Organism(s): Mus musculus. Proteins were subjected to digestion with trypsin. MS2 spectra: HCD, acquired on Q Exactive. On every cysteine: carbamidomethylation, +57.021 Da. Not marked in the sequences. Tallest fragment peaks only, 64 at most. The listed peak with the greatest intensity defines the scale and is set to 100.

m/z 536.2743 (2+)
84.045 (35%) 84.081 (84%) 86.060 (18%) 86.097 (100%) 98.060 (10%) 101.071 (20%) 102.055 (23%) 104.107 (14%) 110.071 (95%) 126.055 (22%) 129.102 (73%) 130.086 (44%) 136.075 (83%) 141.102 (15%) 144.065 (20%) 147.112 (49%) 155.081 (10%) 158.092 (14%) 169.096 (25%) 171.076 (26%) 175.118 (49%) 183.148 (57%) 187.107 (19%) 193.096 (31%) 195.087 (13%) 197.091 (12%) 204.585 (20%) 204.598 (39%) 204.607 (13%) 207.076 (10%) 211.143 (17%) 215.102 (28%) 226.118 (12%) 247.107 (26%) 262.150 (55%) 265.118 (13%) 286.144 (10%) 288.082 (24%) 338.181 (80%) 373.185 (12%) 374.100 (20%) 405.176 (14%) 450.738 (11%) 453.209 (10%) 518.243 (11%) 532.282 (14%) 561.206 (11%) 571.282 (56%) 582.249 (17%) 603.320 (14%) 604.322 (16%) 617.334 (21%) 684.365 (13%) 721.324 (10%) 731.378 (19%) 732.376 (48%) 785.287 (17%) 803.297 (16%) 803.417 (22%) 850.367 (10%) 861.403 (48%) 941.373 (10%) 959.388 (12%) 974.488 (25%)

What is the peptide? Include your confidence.
1) PLEDNIQSR (near certain)

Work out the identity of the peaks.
{"imm. E-H2O": 84.045, "imm. L/I": 86.097, "imm. Q": 101.071, "imm. E": 102.055, "y1-NH3": 158.092, "y1": 175.118, "a2": 183.148, "b2": 211.143, "y2": 262.150, "y3-NH3": 373.185, "y5": 617.334, "y7": 861.403, "y8": 974.488}

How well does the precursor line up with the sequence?
Expected m/z 536.2751; deviation -1.5 ppm.